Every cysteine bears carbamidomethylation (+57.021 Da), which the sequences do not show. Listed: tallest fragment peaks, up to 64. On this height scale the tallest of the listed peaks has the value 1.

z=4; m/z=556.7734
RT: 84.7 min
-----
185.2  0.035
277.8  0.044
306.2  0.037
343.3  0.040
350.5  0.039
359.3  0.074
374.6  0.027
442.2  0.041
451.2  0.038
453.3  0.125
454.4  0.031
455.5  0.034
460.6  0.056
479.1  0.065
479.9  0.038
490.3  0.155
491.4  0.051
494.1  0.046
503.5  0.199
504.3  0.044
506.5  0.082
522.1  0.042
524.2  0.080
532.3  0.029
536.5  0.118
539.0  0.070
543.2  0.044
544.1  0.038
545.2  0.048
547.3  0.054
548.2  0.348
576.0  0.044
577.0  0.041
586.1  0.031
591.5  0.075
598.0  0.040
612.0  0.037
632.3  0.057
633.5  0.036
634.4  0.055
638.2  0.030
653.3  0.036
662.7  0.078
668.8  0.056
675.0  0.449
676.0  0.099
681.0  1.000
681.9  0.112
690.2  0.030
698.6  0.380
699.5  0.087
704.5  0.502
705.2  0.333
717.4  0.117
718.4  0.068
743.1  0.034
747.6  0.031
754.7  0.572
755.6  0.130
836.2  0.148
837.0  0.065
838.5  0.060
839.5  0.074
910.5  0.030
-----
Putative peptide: IAGASEKDIVHSGLEYTM[Oxidation]MR
ID confidence: likely
Next best: IAGASEKDIVHSGLEYTMM[Oxidation]R, long shot
Positional isomers that this scan does not fully resolve.
Labelled peaks (top candidate): 306.2: y2 | 453.3: y3 | 717.4: y5 | 704.5: y19^3+ | 185.2: b2 | 754.7: b15^2+ | 503.5: b15^3+ | 836.2: b16^2+ | 681.0: y18^3+ or b14-18^2+ | 454.4: y3 M+1 | 718.4: y5 M+1

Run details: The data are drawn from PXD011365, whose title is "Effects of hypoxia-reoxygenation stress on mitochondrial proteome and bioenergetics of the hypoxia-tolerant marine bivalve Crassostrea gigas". The sample material stems from Magallana gigas. Recorded for this sample: material: gill mitochondria; extract: phosphoprotein-enriched mitochondrial proteins. Proteolysis: trypsin. For these spectra the fragmentation method was CID. Fragment tolerance: 0.5 m/z.